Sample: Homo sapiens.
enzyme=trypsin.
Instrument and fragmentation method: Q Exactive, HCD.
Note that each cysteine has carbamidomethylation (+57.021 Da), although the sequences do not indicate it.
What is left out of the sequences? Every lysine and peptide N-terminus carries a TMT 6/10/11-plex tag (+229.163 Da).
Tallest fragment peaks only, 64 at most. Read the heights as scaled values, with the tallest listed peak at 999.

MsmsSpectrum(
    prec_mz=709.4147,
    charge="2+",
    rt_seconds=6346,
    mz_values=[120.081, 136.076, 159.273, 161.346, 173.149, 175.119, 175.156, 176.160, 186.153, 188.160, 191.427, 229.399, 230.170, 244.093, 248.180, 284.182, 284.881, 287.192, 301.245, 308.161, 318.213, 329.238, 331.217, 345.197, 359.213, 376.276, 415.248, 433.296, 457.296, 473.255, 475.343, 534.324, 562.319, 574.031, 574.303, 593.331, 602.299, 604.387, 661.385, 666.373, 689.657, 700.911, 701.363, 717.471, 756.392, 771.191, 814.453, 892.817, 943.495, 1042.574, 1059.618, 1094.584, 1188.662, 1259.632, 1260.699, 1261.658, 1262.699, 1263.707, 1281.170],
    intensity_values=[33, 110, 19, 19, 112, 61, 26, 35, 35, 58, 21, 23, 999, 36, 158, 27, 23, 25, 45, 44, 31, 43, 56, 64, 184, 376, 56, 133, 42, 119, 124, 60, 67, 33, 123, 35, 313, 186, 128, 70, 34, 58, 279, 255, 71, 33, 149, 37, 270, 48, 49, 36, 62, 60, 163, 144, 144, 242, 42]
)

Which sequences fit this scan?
{"ENEVIEVK": 0.90}

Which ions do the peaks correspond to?
cleaved tag (230.17), y1 (376.28), b3 (602.30), b4 (701.36), b6 (943.50), y4 (717.47), y3 (604.39), b1 (359.21), b5 (814.45), y2 (475.34), a3 (574.30), b2 (473.26), prec-NH3^2 (700.91), a1 (331.22), y7 (1059.62), NE internal (244.09)

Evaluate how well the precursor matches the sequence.
Against the calculated m/z of 709.4188, the error is -5.7 ppm.

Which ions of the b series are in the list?
b1, b2, b3, b4, b5 and b6.